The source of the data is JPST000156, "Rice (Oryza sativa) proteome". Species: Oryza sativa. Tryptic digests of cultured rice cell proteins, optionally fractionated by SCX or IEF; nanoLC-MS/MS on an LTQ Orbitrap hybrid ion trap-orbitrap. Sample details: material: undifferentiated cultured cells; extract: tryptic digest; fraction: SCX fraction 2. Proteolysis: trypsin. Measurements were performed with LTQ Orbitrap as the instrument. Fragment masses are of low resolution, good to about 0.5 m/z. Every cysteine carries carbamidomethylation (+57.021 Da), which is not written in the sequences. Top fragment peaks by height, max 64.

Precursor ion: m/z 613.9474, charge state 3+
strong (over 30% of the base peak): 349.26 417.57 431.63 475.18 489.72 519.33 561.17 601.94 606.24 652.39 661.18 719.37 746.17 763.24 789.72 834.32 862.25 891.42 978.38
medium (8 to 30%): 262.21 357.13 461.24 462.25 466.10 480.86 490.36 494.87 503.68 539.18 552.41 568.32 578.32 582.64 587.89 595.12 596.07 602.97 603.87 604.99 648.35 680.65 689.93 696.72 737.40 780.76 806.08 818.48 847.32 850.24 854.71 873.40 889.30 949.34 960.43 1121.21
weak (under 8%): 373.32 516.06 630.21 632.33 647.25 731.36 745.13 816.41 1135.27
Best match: MSKDDADVSGDLSGLSDK
Assignment confidence: 0.99
Calculated monoisotopic mass: 1838.8204 Da
Error: -0.0 ppm
Matched intensity: 77%
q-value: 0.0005
Measured neutral mass: 1838.820 Da
Peak identities:
mz,ion
262.21,y2
349.26,y3
519.33,y5
606.24,y6
719.37,y7
834.32,y8
891.42,y9
978.38,y10
489.72,y10++
539.18,y11++
632.33,y13++
854.71,y17++
648.35,b6
763.24,b7
862.25,b8
431.63,b8++
949.34,b9
475.18,b9++
503.68,b10++
1121.21,b11
561.17,b11++
661.18,b13++
789.72,b16++
847.32,b17++
816.41,y8-H2O
480.86,y10-H2O++
587.89,y12-H2O++
630.21,b6-H2O
745.13,b7-H2O
494.87,b10-H2O++
552.41,b11-H2O++
652.39,b13-H2O++
737.40,b15-H2O++
780.76,b16-H2O++
462.25,y4 or b4
689.93,y14++ or b14++
746.17,b15++ or b7-NH3